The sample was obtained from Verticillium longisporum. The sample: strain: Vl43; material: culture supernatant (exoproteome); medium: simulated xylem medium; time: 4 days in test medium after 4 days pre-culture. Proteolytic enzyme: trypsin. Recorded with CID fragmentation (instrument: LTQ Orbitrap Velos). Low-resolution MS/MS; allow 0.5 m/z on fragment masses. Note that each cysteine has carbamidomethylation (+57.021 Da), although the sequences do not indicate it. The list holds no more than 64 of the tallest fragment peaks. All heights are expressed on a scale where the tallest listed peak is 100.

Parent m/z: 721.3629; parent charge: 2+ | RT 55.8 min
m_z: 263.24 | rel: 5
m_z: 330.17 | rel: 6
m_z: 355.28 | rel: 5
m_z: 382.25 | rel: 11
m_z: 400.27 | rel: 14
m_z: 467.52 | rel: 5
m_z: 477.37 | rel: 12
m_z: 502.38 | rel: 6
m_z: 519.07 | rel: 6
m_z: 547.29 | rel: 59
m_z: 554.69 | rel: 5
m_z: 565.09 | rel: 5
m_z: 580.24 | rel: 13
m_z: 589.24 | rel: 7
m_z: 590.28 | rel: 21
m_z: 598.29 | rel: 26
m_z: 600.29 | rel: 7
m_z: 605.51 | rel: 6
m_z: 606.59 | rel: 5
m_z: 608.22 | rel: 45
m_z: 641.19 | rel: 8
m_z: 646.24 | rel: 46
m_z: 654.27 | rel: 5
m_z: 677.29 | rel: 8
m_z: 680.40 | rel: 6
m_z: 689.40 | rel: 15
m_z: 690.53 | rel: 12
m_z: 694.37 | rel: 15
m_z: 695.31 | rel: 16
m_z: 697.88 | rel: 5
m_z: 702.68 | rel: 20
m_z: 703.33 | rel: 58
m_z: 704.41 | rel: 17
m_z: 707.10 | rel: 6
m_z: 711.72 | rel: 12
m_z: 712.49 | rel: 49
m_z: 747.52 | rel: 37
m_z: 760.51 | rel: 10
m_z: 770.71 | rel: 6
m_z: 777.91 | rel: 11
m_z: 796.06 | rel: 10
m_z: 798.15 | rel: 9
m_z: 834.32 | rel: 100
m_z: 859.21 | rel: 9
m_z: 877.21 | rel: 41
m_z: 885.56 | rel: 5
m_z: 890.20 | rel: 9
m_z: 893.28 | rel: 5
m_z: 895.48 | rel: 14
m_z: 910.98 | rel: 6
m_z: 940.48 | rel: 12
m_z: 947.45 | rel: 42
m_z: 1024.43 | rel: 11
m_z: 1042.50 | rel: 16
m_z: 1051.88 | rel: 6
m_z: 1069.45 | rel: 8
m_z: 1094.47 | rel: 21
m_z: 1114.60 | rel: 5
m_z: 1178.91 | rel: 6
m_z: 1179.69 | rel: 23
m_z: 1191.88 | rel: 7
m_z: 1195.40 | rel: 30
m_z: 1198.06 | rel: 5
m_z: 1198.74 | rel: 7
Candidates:
1) FVTFLSTVM[Oxidation]HPF [0.99]
Mods: oxidation on M9; Error: +0.1 ppm; Explained intensity: 57%; Cleavages seen: 9 of 11; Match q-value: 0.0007; Protein: Glucose-methanol-choline oxidoreductase N-terminal domain-containing protein (BN1708_015652, A0A0G4M6Y8); Taxon: Verticillium longisporum
Explained peaks: 263.24 (y2 +PF), 400.27 (y3 +H), 547.29 (y4 +M[Oxidation]), 646.24 (y5 +V), 747.52 (y6 +T), 834.32 (y7 +S), 947.45 (y8 +L), 1094.47 (y9 +F), 598.29 (y10^2+ +T), 608.22 (b5), 695.31 (b6 +S), 895.48 (b8 +TV), 1042.50 (b9 +M[Oxidation]), 1179.69 (b10 +H), 382.25 (y3-18), 589.24 (y10-18^2+), 330.17 (b3-18), 590.28 (b5-18), 677.29 (b6-18), 1024.43 (b9-18), 580.24 (a5), 712.49 (precursor-18^2+)